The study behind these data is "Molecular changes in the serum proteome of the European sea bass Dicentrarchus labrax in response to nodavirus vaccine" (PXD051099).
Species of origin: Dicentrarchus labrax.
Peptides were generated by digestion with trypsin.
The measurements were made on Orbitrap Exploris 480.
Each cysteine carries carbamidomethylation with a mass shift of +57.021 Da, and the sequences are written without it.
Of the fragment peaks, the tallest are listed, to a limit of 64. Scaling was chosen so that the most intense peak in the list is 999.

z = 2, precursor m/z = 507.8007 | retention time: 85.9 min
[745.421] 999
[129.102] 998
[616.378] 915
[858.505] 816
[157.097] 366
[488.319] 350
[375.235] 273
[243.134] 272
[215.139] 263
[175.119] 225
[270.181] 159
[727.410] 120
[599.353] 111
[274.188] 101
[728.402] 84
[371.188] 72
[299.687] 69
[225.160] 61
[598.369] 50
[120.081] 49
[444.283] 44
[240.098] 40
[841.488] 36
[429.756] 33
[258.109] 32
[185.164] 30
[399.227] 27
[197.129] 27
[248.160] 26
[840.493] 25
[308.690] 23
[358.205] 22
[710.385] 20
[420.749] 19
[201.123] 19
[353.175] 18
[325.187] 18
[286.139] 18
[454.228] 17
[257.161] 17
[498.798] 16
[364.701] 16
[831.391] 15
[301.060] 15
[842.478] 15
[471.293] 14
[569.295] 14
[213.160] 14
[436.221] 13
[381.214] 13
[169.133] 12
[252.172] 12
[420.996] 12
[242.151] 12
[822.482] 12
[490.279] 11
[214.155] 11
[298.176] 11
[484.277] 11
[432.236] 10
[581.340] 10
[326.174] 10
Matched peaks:
ion	m/z
y1	175.119
y2	274.188
y3	375.235
y4	488.319
y5	616.378
y5++	308.690
y6	745.421
y7	858.505
y7++	429.756
b2	157.097
b3	270.181
b4	399.227
y2-NH3	257.161
y3-NH3	358.205
y4-NH3	471.293
y5-H2O	598.369
y5-NH3	599.353
y5-H2O++	299.687
y6-H2O	727.410
y6-NH3++	364.701
y7-H2O++	420.749
b3-H2O	252.172
b4-H2O	381.214
a2	129.102
prec-H2O++	498.798
internal VL-CO	185.164
internal LT-H2O	197.129
internal TV	201.123
internal VL	213.160
internal QL-CO	214.155
internal LT	215.139
internal EQ-H2O	240.098
internal QL	242.151
internal LE	243.134
internal EQ	258.109
internal LEQL	484.277
ID: GVLEQLTVR
Confidence in the match: 99%
Other possibilities: none
PTMs: none
Chemical formula: C44H79N13O14
Explained intensity: 91%
From protein: C1q domain-containing protein (LOC127368403, A0A8C4E9R9)
Position in protein: 28-36
Measured neutral mass: 1013.587 Da